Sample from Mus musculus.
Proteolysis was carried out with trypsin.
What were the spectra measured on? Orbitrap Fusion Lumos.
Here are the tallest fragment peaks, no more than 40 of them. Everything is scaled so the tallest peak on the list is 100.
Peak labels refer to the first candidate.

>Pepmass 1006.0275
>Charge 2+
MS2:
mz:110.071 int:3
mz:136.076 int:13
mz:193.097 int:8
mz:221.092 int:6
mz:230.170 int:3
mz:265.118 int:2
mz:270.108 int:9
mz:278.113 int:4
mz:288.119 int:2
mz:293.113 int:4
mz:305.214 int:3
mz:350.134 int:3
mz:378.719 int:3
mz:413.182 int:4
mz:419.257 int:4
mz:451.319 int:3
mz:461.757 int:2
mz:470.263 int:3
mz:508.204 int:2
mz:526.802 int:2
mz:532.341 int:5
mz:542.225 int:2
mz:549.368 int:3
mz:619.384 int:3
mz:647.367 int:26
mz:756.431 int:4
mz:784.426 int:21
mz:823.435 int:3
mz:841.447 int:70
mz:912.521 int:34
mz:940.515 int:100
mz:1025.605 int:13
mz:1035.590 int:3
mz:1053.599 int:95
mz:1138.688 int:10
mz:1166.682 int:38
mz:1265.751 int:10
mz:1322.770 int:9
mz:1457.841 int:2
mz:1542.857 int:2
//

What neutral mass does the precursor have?
(m/z − 1.00728) × 2 = 2010.040 Da.

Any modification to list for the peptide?
Yes - a TMTpro tag on the N-terminus.

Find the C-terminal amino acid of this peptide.
T = threonine.

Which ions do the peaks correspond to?
  419.257 b(1)
  532.341 b(2)
  647.367 b(3)
  784.426 b(4)
  841.447 b(5)
  940.515 b(6)
  1053.599 b(7)
  1166.682 b(8)
  1265.751 b(9)
  1322.770 b(10)
  1542.857 b(12)
  288.119 y(3)-H2O
  508.204 y(5)-H2O
  823.435 b(5)-H2O
  1035.590 b(7)-H2O
  756.431 a(4)
  912.521 a(6)
  1025.605 a(7)
  1138.688 a(8)
  193.097 int. GY-CO
  221.092 int. GY
  265.118 int. YE-CO
  278.113 int. GYG
  293.113 int. YE
  350.134 int. GYE
  110.071 imm(H)
  136.076 imm(Y)
  305.214 cleaved tag

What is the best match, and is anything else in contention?
1. (tmtpro)-NLDHGVLLVGYGYEGT (confident, 99%)

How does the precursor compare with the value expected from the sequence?
The deviation from the calculated m/z of 1006.0264 is +1.1 ppm.

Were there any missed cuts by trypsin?
There are none.

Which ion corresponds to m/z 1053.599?
The peak at m/z 1053.599 belongs to b(7), i.e. the first 7 residues (NLDHGVL), charge 1+.